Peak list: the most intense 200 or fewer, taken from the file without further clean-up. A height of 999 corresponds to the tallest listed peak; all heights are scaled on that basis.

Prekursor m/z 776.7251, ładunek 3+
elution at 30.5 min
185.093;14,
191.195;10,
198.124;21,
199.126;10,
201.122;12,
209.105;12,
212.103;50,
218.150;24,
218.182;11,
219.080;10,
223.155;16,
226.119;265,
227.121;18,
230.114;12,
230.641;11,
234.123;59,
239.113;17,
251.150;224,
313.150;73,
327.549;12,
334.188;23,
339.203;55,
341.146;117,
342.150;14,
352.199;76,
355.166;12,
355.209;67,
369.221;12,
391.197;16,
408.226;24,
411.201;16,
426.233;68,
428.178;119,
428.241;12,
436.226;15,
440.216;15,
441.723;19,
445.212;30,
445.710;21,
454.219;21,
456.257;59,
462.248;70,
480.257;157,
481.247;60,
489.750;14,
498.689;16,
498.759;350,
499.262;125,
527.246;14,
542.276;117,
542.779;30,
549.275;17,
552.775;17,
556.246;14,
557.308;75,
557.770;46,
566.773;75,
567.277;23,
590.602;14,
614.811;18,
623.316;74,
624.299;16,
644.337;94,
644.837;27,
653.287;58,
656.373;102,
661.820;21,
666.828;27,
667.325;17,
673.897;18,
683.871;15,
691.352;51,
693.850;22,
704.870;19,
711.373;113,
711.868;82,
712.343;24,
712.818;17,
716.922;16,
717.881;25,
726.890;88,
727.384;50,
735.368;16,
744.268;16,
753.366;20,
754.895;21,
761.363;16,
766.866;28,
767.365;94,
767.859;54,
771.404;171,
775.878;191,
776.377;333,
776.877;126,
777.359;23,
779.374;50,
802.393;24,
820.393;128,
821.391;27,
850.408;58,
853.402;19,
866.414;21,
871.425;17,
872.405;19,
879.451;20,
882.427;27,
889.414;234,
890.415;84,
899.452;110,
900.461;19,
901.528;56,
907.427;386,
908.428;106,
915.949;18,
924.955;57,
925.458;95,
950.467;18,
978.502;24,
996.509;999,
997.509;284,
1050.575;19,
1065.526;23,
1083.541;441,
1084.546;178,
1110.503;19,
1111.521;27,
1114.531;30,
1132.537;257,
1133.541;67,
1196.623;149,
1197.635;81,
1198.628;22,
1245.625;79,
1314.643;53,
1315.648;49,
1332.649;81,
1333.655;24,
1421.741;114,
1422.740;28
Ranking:
1. IHTQPNESPQLSPQDVTTHAK (99%)
Mods: none
Formula: C99H158N30O35
Theoretical neutral mass: 2327.1506 Da
Explained intensity: 78%
Bond coverage: 16 of 20
Taxon: Homo sapiens
Measured neutral mass: 2327.153 Da
What each peak is: 996.509 y9, 1083.541 y10, 907.427 b8, 498.759 y9^2+, 997.509 y9 isotope, 226.119 int. QP, 1132.537 b10, 889.414 b8-18, 251.150 b2, 1084.546 y10 isotope, 771.404 y7, 480.257 b4, 1196.623 y11, 820.393 b7, 499.262 y9^2+ isotope, 428.178 int. PNES, 341.146 int. PNE, 542.276 y10^2+, 1421.741 y13, 711.373 y13^2+, 899.452 y8, 908.428 b8 isotope, 656.373 y6, 925.458 y17^2+ isotope, 890.415 b8-18 isotope, 711.868 y13^2+ isotope, 1197.635 y11 isotope, 1332.649 b12, 1245.625 b11, 352.199 b3, 557.308 y5, 566.773 b10^2+, 623.316 b11^2+, 313.150 int. SPQ, 462.248 b4-18, 426.233 int. SPQL, 355.209 y3, 1133.541 b10 isotope, 456.257 y4, 653.287 int. PNESPQ, 924.955 y17^2+, 339.203 int. PQL, 1314.643 b12-18, 691.352 b6, 212.103 int. PN, 1315.648 b12-18 isotope, 557.770 b10-18^2+, 542.779 y10^2+ isotope, 1114.531 b10-18, 445.212 b8-18^2+, 1422.740 y13 isotope, 882.427 y8-17, 821.391 b7 isotope, 666.828 b12^2+, 1333.655 b12 isotope, 978.502 y9-18, 218.150 y2, 802.393 b7-18, 1065.526 y10-18, 567.277 b10^2+ isotope, 334.188 b3-18, 1198.628 y11 2nd isotope, 754.895 y14^2+, 454.219 b8^2+, 198.124 int. QP-28, 445.710 b8-18^2+ isotope, 900.461 y8 isotope, 441.723 y8-17^2+, 915.949 y17-18^2+, 227.121 int. QP isotope, 239.113 int. HT, 667.325 b12^2+ isotope, 223.155 a2, 411.201 int. TTHA, 440.216 int. PQDV, 185.093 int. SP, 342.150 int. PNE isotope, 489.750 y9-18^2+, 230.114 int. TQ, 201.122 y2-17, 209.105 int. HA

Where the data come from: Species: Homo sapiens. Experimental condition: run type: fraction series; material: cell lysate tryptic digest; method: 2D SCX-RP UHPLC-MS/MS, short gradients; fraction: SCX 100 mM salt step. Fragmentation was carried out by HCD.